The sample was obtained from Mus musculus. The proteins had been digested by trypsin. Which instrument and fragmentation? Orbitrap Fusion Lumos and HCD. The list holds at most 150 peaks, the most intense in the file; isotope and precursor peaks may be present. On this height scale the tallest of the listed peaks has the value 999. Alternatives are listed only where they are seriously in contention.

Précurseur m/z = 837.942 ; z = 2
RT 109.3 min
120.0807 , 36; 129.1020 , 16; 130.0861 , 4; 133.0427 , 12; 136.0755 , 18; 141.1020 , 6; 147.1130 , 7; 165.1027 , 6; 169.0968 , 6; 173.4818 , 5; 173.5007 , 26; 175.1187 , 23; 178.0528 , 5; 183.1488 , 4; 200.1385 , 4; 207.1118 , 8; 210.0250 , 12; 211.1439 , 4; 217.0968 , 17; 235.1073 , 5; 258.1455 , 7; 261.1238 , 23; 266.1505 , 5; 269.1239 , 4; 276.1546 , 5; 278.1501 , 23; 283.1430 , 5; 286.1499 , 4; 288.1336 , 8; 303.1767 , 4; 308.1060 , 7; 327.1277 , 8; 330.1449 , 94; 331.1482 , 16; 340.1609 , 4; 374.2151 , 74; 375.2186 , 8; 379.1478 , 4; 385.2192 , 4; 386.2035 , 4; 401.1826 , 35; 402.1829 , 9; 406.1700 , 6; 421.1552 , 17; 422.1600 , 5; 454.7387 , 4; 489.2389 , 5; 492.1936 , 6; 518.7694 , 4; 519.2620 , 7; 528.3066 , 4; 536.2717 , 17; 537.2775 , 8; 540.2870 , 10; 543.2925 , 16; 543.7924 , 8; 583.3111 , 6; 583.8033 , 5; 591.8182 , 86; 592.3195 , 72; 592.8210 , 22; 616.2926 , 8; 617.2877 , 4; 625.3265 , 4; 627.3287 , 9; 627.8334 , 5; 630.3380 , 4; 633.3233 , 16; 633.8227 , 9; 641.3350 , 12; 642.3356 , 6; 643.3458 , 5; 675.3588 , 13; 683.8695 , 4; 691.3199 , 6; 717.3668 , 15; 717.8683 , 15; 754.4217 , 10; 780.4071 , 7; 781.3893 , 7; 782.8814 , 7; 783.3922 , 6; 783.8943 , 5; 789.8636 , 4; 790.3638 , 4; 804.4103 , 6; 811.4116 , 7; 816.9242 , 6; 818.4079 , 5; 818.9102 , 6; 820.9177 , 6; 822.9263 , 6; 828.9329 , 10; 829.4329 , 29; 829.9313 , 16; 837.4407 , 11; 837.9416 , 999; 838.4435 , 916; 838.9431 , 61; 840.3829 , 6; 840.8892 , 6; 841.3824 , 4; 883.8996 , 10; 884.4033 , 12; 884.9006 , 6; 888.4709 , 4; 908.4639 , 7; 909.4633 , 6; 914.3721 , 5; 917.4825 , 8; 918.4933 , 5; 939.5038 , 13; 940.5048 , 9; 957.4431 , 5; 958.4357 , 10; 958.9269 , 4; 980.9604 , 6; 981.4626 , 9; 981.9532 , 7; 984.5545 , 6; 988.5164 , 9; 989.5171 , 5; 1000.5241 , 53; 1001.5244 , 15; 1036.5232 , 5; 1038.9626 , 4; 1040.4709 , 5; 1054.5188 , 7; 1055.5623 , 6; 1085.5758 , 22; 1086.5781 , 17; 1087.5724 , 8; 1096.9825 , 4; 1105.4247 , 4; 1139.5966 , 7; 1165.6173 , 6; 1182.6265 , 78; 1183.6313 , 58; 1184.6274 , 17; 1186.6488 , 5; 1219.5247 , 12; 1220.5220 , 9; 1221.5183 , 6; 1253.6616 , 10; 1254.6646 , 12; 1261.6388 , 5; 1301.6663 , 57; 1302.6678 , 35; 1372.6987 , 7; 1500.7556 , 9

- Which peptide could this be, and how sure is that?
  SFGNLRPVLAMDAQR, high

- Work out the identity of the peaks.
  precursor^2 = 837.94, precursor^2 13C = 838.44, y3 = 374.22, precursor^2 13C2 = 838.94, b12 = 1301.67, y9 = 1000.52, imm. F = 120.08, b12 13C = 1302.67, precursor-NH3^2 = 829.43, y1 = 175.12, b2-H2O = 217.10, precursor-NH3^2 13C = 829.93, y9 13C = 1001.52, b6 = 675.36, precursor-H2O^2 = 828.93, b14 = 1500.76, a2 = 207.11, y3 13C = 375.22, y10-NH3 = 1139.60, b13 = 1372.70, b5 = 519.26, b9 = 984.55, y6 = 691.32, y7 = 804.41, b4 = 406.17, b11 = 1186.65, b2 = 235.11, y4 = 489.24, y12-NH3^2 = 683.87, y2-NH3 = 286.15, b10^2 = 528.31, y2 = 303.18